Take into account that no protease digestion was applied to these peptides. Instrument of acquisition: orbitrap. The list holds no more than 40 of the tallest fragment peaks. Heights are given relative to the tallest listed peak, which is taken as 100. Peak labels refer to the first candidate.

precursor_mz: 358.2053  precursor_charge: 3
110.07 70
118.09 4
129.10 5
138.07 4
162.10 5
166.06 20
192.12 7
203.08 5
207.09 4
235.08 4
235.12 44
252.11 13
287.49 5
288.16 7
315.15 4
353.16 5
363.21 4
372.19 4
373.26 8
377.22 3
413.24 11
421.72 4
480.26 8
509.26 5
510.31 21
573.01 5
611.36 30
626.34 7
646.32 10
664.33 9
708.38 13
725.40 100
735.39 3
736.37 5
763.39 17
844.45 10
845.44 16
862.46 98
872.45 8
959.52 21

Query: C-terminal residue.
V = valine.

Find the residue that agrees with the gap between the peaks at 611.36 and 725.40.
The gap is 114.04, which matches asparagine (N), residue mass 114.04.

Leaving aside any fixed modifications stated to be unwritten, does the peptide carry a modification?
Modifications to report: none.

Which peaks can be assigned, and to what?
110.07 immonium H | 118.09 y1 | 235.12 int. PH | 252.11 int. HN | 288.16 y7 3+ | 353.16 int. HNT | 363.21 y6 2+ | 373.26 y3 | 480.26 y8 2+ | 509.26 int. NTHR | 510.31 y4 | 611.36 y5 | 708.38 y6-NH3 | 725.40 y6 | 844.45 y7-H2O | 845.44 y7-NH3 | 862.46 y7 | 959.52 y8

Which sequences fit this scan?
{"LPHNTHRVV": "99%"}